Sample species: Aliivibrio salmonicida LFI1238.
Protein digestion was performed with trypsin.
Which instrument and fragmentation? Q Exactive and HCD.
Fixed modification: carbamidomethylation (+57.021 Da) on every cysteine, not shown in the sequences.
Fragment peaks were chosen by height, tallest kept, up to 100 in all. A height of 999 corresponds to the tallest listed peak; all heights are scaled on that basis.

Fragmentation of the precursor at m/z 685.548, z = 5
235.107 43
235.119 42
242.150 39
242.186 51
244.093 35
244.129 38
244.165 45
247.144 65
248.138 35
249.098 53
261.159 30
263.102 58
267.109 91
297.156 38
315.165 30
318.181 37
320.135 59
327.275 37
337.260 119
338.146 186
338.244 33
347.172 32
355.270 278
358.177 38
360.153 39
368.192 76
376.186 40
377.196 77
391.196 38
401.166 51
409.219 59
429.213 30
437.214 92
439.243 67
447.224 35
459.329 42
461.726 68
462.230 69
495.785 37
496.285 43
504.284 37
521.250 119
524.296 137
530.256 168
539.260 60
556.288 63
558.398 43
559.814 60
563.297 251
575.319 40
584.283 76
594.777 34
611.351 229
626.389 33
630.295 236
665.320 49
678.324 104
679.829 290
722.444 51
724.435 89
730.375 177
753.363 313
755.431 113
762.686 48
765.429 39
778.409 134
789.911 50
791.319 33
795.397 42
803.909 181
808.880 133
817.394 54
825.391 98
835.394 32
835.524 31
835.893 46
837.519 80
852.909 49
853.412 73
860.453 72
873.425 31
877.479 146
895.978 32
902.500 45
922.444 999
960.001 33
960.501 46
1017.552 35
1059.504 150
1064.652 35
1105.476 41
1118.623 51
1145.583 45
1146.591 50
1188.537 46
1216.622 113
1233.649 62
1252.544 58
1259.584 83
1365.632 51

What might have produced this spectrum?
KLLPSSEFNEAKDFIAQFVAEHPFDSVAMR
Certainty: firm
Next best: none found

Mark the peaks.
y(3) (377.20), y(5) (563.30), y(6) (678.32), y(7) (825.39), y(8) (922.44), y(8)^2 (461.73), y(9) (1059.50), y(9)^2 (530.26), y(10) (1188.54), y(10)^2 (594.78), y(11) (1259.58), y(11)^2 (630.30), y(12)^2 (679.83), y(13)^2 (753.36), y(14)^2 (817.39), y(15)^2 (852.91), b(2) (242.19), b(3) (355.27), b(6) (626.39), b(7) (755.43), b(8) (902.50), b(10) (1145.58), b(11) (1216.62), b(13)^2 (730.38), b(14)^2 (803.91), b(15)^2 (860.45), b(16)^2 (895.98), b(17)^2 (960.00), y(9)-18^2 (521.25), y(14)-17^2 (808.88), b(3)-18 (337.26), b(3)-17 (338.24), b(14)-17^2 (795.40), a(3) (327.28), internal-DF-28 (235.11), internal-HP (235.12), internal-NE (244.09), internal-KD (244.13), internal-FV (247.14), internal-EH-18 (249.10), internal-FI (261.16), internal-DF (263.10), internal-EH (267.11), internal-AKD (315.17), internal-FVA (318.18), internal-AEH-18 (320.14), internal-AEH (338.15), internal-AQF (347.17), internal-PFD (360.15), internal-DFI (376.19), internal-KDF (391.20), internal-PSSE (401.17), internal-VAEH (437.21), internal-DFIA (447.22), internal-KDFI (504.28), y(8)^2 isotope (462.23), y(15)^2 isotope (853.41), b(17)^2 isotope (960.50), b(10) isotope (1146.59)

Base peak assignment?
For m/z 922.444, the assignment is y(8): the last 8 residues (PFDSVAMR), charge 1+.

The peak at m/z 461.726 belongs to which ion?
The annotation at m/z 461.726 is y(8)^2, which stands for the last 8 residues (PFDSVAMR), charge 2+.

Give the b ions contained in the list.
b2, b3, b6, b7, b8, b10, b11, b13, b14, b15, b16 and b17.

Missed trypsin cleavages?
The peptide has 2, after K1 and K12.